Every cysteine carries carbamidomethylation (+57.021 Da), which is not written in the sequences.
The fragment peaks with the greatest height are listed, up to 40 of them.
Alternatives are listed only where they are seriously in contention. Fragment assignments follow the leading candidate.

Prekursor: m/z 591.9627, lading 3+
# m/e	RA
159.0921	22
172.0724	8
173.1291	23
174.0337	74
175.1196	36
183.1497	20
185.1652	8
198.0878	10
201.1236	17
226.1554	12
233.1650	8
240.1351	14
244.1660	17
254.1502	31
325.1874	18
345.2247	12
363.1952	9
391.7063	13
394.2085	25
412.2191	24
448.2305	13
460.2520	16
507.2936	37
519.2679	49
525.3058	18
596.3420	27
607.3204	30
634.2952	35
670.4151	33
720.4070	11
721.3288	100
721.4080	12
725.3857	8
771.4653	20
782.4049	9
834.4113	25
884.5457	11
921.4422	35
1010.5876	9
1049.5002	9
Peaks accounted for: y1 +R = 175.1196 | y3 +WS = 448.2305 | y4 +A = 519.2679 | y5 +D = 634.2952 | y6 +S = 721.3288 | y7 +L = 834.4113 | y8 +S = 921.4422 | y10 +GA = 1049.5002 | b2 +[Delta:H(2)C(2)]-VQ = 254.1502 | b3 +A = 325.1874 | b4 +S = 412.2191 | b5 +L = 525.3058 | b6 +A = 596.3420 | b7 +E = 725.3857 | b8 +G = 782.4049 | b4-H2O = 394.2085 | b5-H2O = 507.2936 | a2 = 226.1554 | internal-SL-CO = 173.1291 | internal-SL = 201.1236 | imm. W = 159.0921
Peptide call: [Delta:H(2)C(2)]-VQASLAEGASLSDAWSR
Reliability: probable
Modifications: an acetaldehyde adduct on the N-terminus; Calculated mass: 1772.8693 Da; Intensity explained: 63%; Backbone bonds with an ion: 14 of 16; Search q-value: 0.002; Protein: Photosystem II CP47 reaction center protein (psbB, P37255); Position in protein: 288-304; Taxon: Chlamydomonas reinhardtii; Order not fixed by the main ion series: V1-Q2, W15-S16

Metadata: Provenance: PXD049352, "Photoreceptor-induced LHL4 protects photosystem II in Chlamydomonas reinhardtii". Sampled organism(s): Chlamydomonas reinhardtii. The study examines how the LHC-like protein LHL4, induced by UV-B and blue light photoreceptor signalling in Chlamydomonas reinhardtii, protects photosystem II under light stress. Crosslinking mass spectrometry was applied to LHL4-containing blue native gel bands from thylakoids to map its interaction with monomeric photosystem II core complexes. The peptides come from proteins digested with trypsin. Note that the instrument was Orbitrap Exploris 480.